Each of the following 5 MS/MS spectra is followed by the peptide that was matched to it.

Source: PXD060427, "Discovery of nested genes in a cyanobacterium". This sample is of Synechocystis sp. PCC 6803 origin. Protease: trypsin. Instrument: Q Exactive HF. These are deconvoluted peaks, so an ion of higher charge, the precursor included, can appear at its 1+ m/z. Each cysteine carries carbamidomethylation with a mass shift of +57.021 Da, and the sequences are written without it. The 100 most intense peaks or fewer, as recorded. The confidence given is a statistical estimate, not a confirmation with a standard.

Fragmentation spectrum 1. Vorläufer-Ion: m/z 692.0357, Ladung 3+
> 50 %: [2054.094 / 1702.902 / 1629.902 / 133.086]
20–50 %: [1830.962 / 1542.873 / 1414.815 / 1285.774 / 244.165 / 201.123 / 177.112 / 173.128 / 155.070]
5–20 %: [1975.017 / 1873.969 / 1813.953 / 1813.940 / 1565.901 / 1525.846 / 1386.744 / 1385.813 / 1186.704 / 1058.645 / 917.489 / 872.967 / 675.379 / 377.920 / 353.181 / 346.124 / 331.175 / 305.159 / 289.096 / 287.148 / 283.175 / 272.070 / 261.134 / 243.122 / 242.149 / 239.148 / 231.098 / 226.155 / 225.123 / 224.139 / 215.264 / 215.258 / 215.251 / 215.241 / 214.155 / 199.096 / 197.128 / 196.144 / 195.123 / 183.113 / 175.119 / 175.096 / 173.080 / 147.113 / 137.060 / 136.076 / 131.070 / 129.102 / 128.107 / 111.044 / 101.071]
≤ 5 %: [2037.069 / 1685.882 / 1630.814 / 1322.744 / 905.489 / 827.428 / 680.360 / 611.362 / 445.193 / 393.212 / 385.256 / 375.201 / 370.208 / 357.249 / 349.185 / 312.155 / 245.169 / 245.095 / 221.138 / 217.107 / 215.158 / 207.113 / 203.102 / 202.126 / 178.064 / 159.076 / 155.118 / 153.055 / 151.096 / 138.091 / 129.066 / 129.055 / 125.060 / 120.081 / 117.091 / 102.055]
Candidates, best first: {"VTEDPM[Oxidation]VTPLRELGYLPK": "90%"}
Source protein: NAD(P)H-quinone oxidoreductase subunit I (ndhI, P26525)
Position in protein: 150-167
Residues the ladder does not order: P5-M6, V7-Y15
Peaks accounted for:
* 1629.902 = y(14)
* 244.165 = y(2)
* 173.128 = a(2)
* 201.123 = b(2)
* 1565.901 = y(14)-CH4SO
* 1873.969 = y(16)
* 136.076 = imm. Y
* 1975.017 = y(17)
* 226.155 = y(2)-H2O
* 129.102 = y(1)-H2O
* 183.113 = b(2)-H2O
* 872.967 = y(15)++
* 346.124 = TED internal
* 1385.813 = y(12)
* 147.113 = y(1)
* 445.193 = b(4)
* 312.155 = b(3)-H2O
* 202.126 = b(2) isotope
* 357.249 = y(3)
* 102.055 = imm. E
* 245.169 = y(2) isotope

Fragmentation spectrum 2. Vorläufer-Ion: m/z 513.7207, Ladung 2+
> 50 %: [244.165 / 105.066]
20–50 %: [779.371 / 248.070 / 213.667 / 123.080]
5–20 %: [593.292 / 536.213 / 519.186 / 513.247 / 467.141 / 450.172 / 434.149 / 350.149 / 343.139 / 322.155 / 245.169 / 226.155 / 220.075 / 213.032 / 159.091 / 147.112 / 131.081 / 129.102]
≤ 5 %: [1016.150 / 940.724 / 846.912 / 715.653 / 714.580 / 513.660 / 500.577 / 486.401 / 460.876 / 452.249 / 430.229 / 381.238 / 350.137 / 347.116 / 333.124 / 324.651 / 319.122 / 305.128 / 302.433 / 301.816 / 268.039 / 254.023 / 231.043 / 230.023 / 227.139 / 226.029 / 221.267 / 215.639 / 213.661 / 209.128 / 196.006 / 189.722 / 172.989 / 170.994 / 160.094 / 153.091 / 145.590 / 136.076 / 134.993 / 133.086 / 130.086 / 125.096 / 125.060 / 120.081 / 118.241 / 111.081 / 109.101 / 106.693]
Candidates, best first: {"SCWYADPK": "99%"}
Source protein: Small ribosomal subunit protein uS3 (rpsC, P73314)
Position in protein: 20-27
Residues the ladder does not order: S1-C2, A5-D6
Peaks accounted for:
* 244.165 = y(2)
* 248.070 = b(2)
* 779.371 = y(6)
* 159.091 = imm. W
* 226.155 = y(2)-H2O
* 129.102 = y(1)-H2O
* 220.075 = a(2)
* 536.213 = WYAD internal
* 593.292 = y(5)
* 147.112 = y(1)
* 322.155 = WY-CO internal
* 350.149 = WY internal
* 434.149 = b(3)
* 245.169 = y(2) isotope
* 430.229 = y(4)
* 160.094 = imm. W isotope
* 136.076 = imm. Y
* 130.086 = y(1)-NH3
* 347.116 = CW internal
* 319.122 = CW-CO internal
* 227.139 = y(2)-NH3

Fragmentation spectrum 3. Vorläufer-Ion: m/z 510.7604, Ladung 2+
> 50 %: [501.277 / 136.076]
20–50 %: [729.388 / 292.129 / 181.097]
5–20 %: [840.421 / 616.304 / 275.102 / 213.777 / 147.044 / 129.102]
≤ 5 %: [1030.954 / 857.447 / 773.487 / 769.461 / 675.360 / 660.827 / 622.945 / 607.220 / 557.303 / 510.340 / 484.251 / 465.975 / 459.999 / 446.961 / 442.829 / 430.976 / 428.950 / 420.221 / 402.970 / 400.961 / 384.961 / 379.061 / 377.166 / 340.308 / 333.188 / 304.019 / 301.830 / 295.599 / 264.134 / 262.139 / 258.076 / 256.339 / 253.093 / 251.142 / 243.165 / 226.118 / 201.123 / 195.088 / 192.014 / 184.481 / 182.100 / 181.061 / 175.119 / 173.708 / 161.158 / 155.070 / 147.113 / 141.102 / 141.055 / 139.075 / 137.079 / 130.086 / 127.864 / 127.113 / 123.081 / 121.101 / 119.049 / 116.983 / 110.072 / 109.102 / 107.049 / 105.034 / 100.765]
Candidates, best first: {"YQIDPAASR": "99%"}
Source protein: Sulfate adenylyltransferase (sat, P74241)
Position in protein: 175-183
Residues the ladder does not order: P5-A6, A7-S8
Peaks accounted for:
* 501.277 = y(5)
* 136.076 = imm. Y
* 729.388 = y(7)
* 292.129 = b(2)
* 616.304 = y(6)
* 275.102 = b(2)-NH3
* 840.421 = y(8)-NH3
* 137.079 = imm. Y isotope
* 175.119 = y(1)
* 420.221 = y(8)-H2O++
* 484.251 = y(5)-NH3
* 857.447 = y(8)
* 333.188 = y(3)
* 264.134 = a(2)
* 251.142 = y(5)++

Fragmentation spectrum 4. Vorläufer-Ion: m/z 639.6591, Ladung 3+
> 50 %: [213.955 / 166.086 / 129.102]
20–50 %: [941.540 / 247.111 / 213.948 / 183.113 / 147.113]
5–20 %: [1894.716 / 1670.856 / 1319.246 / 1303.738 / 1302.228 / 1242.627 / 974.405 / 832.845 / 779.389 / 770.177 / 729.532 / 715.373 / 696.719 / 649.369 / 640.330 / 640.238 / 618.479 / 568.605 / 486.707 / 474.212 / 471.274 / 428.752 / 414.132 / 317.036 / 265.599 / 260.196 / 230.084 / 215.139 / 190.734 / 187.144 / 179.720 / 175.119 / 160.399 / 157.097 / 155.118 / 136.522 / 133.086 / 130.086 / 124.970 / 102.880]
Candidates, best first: {"VM[Oxidation]LESVGEDPEREGLLK": "90%"}
Source protein: GTP cyclohydrolase 1 (folE, Q55759)
Position in protein: 56-72
Residues the ladder does not order: V1-M2, E4-V6, G7-D9, P10-G14
Peaks accounted for:
* 129.102 = y(1)-H2O
* 247.111 = b(2)
* 147.113 = y(1)
* 941.540 = y(8)
* 183.113 = b(2)-CH4SO
* 260.196 = y(2)
* 471.274 = y(8)++
* 1670.856 = y(15)
* 1242.627 = y(11)
* 130.086 = y(1)-NH3
* 187.144 = y(3)++
* 779.389 = y(14)++

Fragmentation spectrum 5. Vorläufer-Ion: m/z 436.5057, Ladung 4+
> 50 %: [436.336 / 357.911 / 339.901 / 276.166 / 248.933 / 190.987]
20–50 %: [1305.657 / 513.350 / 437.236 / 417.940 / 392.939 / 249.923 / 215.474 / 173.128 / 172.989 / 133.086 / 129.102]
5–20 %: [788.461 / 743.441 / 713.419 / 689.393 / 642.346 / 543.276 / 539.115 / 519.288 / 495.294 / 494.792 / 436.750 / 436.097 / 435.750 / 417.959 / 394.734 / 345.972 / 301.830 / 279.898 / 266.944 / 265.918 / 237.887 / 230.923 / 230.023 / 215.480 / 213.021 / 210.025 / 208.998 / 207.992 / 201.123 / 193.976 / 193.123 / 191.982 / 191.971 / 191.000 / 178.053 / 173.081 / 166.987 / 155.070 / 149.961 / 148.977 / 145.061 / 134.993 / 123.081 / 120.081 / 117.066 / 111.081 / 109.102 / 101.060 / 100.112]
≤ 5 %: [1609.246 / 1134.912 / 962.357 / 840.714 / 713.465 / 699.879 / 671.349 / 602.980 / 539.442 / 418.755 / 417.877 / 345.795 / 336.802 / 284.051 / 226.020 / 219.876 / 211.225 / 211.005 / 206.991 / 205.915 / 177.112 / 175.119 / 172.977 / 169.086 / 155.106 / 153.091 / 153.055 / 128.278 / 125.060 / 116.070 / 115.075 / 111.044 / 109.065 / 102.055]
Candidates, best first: {"VKVGEEISIVGIKDTR": "90%"}
Source protein: Elongation factor Tu (tuf, P74227)
Position in protein: 237-252
Residues the ladder does not order: V1-E6, S8-I9, G11-I12, K13-D14
Peaks accounted for:
* 276.166 = y(2)
* 689.393 = y(6)
* 788.461 = y(7)
* 642.346 = b(6)
* 394.734 = y(7)++
* 495.294 = b(5)-H2O
* 494.792 = y(9)++
* 519.288 = y(4)
* 175.119 = y(1)
* 699.879 = y(13)-H2O++
* 102.055 = imm. E